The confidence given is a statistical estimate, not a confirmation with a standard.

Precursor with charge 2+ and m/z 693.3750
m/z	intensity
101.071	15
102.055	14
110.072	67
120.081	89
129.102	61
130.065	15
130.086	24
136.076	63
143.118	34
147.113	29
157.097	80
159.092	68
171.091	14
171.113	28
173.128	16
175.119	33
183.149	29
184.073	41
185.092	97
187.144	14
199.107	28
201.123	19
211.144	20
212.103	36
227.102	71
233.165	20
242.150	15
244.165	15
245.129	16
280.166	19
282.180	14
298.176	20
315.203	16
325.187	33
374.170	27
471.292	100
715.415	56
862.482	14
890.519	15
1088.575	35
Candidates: unknown
Measured neutral mass: 1384.735 Da

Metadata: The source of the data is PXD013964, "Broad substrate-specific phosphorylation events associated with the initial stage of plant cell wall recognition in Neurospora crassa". Biological source: Neurospora crassa. The sample: strain: FGSC 2489; genotype: wild type; medium: Vogel's salts, pre-grown on 2% sucrose; treatment: glucomannodextrins; dose: 2 mM; time: 2 minute. Digestion: trypsin. Acquired on Q Exactive.